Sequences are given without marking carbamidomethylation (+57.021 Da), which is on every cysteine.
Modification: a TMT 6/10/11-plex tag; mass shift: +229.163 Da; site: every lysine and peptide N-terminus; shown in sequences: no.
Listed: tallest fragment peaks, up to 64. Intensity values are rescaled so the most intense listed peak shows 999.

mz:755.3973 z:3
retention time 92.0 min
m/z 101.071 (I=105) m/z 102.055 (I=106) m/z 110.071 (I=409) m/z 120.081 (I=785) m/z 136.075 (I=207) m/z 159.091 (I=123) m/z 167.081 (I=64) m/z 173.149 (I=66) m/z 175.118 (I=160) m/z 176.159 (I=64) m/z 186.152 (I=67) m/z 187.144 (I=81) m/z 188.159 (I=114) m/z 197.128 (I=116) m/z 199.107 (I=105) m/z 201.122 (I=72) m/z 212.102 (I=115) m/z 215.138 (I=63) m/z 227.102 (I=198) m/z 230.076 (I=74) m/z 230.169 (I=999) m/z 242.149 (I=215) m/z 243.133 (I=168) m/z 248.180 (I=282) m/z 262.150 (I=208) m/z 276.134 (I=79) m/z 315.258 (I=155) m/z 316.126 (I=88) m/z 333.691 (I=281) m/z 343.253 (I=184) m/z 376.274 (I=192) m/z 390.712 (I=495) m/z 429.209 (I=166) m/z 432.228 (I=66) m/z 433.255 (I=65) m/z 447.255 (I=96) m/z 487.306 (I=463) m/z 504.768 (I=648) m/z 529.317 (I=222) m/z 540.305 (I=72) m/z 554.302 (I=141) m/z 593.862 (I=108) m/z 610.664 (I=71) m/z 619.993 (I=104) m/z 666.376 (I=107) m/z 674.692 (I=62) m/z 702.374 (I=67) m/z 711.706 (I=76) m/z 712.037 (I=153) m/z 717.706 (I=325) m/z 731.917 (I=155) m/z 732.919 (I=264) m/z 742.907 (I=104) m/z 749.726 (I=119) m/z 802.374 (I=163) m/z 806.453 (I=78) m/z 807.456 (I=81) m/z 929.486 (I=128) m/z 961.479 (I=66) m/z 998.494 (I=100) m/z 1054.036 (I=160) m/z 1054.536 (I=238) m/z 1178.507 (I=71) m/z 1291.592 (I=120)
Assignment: LTGKDVNFEFPEFQL and a sodium ion in place of a proton (+21.982 Da), position not fixed by the fragments
Match confidence: 40%
Peak assignments: 230.169: tag ion, 120.081: immonium F, 487.306: b5 2+, 242.149: y2-H2O, 343.253: b1, 243.133: y2-NH3, 802.374: y6, 315.258: a1, 731.917: b9 2+, 929.486: b12 2+, 1291.592: y10, 749.726: precursor-NH3 3+, 593.862: b7 2+, 102.055: immonium E, 101.071: immonium Q, 961.479: y14 2+

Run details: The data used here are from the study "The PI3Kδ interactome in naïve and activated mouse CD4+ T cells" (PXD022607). The sample was obtained from Mus musculus. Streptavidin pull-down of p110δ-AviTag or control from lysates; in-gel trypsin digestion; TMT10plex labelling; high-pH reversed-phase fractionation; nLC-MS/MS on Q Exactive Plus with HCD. Conditions of this sample: material: CD4+ T cell blasts; extract: streptavidin affinity purification; mixed: p110δ-AviTag vs control pull-down, unstimulated vs TCR-stimulated. Proteins were cut into peptides with trypsin. Fragment spectra were generated by HCD and measured on Q Exactive Plus.